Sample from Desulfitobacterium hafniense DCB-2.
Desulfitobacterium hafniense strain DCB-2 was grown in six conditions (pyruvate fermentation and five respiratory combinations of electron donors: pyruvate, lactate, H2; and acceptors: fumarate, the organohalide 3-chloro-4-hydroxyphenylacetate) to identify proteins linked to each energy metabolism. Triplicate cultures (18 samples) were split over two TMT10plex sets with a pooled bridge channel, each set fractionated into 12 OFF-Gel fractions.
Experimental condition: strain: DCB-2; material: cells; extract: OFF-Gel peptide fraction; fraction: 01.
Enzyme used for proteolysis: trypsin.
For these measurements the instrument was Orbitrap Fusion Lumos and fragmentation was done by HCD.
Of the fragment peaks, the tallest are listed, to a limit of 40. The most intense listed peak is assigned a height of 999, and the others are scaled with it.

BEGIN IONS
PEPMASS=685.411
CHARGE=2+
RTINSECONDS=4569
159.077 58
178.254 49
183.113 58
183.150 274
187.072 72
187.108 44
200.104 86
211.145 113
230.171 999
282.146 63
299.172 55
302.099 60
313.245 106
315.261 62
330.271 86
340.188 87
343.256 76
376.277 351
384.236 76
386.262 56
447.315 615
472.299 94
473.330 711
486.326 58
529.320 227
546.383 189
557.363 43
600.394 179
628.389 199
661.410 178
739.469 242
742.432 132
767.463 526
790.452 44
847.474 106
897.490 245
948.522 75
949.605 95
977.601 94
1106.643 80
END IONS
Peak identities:
ion	m/z
y1	376.277
y2	473.330
y5	742.432
b1	343.256
b2	472.299
b3	529.320
b4	628.389
b7	897.490
a1	315.261
a4	600.394
whole tag	230.171
Match: (+229.16)-LEGVPGDPK(+229.16) [0.99]
Monoisotopic mass: 1368.8019 Da | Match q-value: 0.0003 | Neutral mass: 1368.807 Da | Residues whose order the peaks leave open: P5-D7